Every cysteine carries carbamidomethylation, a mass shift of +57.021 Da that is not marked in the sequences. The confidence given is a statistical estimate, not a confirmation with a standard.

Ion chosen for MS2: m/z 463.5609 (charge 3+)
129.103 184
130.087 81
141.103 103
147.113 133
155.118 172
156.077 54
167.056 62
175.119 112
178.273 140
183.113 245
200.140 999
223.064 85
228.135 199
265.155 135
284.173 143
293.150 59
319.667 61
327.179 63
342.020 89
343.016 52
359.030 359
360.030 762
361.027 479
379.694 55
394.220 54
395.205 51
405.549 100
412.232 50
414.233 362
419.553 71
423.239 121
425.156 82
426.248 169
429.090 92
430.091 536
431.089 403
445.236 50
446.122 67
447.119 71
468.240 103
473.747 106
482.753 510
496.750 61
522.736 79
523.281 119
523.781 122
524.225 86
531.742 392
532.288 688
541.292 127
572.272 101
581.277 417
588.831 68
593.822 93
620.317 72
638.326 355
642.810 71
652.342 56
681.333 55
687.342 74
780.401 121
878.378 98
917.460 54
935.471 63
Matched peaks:
147.113,y_1
284.173,y_2
412.232,y_3
638.326,y_5
319.667,y_5^2+
531.742,y_8^2+
581.277,y_9^2+
228.135,b_2
414.233,b_4
129.103,y_1-H2O
130.087,y_1-NH3
394.220,y_3-H2O
395.205,y_3-NH3
620.317,y_5-H2O
482.753,y_8-H3PO4^2+
522.736,y_8-H2O^2+
532.288,y_9-H3PO4^2+
572.272,y_9-H2O^2+
588.831,y_10-H3PO4^2+
200.140,a_2
425.156,int. SRT(+79.97)
524.225,int. VSRT(+79.97)
Sequences that fit:
#1 NLVSRT(+79.97)PEQHK (prob. 75%)
#2 NLVS(+79.97)RTPEQHK (prob. 25%)
Precursor neutral mass: 1387.661 Da

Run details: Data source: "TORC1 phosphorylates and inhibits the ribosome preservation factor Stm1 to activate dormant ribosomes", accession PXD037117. Species in the dataset: Saccharomyces cerevisiae and Homo sapiens. Sample details: extract: phosphopeptides (Fe(III)-IMAC enrichment). Acquisition instrument: Orbitrap Fusion Lumos.